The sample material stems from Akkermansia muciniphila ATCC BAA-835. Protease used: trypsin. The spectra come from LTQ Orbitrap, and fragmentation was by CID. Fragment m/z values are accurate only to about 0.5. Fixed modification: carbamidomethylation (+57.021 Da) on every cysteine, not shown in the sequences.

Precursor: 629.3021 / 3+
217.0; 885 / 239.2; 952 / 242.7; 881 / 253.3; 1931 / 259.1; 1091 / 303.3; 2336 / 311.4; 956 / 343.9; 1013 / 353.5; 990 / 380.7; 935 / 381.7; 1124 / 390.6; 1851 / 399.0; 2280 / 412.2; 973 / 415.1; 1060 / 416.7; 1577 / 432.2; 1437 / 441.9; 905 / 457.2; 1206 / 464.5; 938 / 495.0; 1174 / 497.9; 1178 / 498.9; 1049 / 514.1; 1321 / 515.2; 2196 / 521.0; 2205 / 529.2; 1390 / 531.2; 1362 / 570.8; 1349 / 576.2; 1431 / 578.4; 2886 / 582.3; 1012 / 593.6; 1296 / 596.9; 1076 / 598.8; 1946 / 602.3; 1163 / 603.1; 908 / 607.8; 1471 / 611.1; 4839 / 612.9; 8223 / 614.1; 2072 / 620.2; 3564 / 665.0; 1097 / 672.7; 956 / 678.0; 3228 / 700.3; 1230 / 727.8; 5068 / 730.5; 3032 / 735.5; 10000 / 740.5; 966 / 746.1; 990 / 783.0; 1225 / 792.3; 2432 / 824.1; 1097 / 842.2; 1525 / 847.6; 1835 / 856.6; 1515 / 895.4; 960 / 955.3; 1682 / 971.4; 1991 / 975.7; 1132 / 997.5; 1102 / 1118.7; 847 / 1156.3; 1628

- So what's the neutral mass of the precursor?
  1884.884 Da, the result of (m/z minus 1.00728) times 3.

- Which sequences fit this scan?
  ASEEPVSEQQAQAVEGAR (0.99)

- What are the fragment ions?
  432.2 = y4 | 531.2 = y5 | 602.3 = y6 | 730.5 = y7 | 529.2 = y10++ | 593.6 = y11++ | 735.5 = y14++ | 612.9 = b6 | 1156.3 = b11 | 678.0 = b13++ | 727.8 = b14++ | 792.3 = b15++ | 399.0 = b4-H2O | 514.1 = b5 or y5-NH3

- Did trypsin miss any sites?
  Zero missed sites.

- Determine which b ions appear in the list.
  b6, b11, b13, b14 and b15.

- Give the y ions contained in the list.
  y4, y5, y6, y7, y10, y11 and y14.

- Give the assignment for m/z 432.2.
  The peak at m/z 432.2 is y4: the last 4 residues (EGAR), charge 1+.